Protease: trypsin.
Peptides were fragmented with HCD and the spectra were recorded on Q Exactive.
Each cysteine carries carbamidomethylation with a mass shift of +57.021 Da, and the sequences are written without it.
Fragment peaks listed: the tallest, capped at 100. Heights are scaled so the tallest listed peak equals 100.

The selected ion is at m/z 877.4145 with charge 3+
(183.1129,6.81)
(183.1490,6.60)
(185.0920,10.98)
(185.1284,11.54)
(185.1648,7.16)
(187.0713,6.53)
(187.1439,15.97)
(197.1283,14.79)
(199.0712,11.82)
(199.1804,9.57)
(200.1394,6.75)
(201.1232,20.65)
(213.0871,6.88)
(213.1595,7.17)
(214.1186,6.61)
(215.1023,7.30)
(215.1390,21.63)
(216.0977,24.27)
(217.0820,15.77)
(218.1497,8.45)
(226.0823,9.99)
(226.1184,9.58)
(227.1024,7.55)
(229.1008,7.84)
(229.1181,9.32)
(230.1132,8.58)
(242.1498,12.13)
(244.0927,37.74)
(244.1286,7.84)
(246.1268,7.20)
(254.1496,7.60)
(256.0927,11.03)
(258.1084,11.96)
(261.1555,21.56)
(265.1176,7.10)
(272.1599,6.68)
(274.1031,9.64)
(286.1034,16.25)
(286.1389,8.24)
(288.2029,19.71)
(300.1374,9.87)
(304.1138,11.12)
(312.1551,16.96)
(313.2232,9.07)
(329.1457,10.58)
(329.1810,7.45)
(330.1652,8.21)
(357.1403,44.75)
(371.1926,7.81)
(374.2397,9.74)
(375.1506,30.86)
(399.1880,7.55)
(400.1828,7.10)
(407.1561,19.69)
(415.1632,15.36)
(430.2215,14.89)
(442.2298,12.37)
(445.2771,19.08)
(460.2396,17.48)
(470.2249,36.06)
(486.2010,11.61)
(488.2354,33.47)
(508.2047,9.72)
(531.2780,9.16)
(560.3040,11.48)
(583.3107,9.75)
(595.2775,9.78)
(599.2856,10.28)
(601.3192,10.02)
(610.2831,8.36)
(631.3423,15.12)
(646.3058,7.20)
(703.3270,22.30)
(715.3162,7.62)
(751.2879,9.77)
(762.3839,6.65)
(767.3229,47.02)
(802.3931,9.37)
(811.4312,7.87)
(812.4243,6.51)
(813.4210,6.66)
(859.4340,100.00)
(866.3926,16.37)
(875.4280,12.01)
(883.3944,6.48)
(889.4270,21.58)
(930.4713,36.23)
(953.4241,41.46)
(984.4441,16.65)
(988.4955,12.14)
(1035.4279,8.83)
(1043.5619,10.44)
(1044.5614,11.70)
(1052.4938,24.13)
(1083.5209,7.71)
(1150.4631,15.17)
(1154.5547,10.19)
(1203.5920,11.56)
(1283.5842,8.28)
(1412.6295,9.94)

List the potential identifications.
NEYTNEANVDLTTLVSVGDTM(ox)EAK 99%

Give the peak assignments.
{"y2-H2O": 200.1394, "y2-NH3": 201.1232, "a2": 216.0977, "y2": 218.1497, "b2-H2O": 226.0823, "internal-SVG-H2O": 226.1184, "b2": 244.0927, "internal-SVG": 244.1286, "internal-GDT-H2O": 256.0927, "internal-GDT": 274.1031, "internal-NVD": 329.1457, "y3-H2O": 329.1810, "y3-NH3": 330.1652, "internal-ANVD": 400.1828, "b3": 407.1561, "internal-NVDL": 442.2298, "b4": 508.2047, "y5-CH4SO": 531.2780, "y5": 595.2775, "y6-CH4SO": 646.3058, "y7-CH4SO": 703.3270, "b6": 751.2879, "y7": 767.3229, "y8-CH4SO": 802.3931, "y8": 866.3926, "y9-CH4SO": 889.4270, "y9": 953.4241, "y10-CH4SO": 988.4955, "b9": 1035.4279, "y10": 1052.4938, "b10": 1150.4631}

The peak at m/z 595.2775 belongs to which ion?
The signal at m/z 595.2775 corresponds to y5, namely the last 5 residues (TMEAK), charge 1+.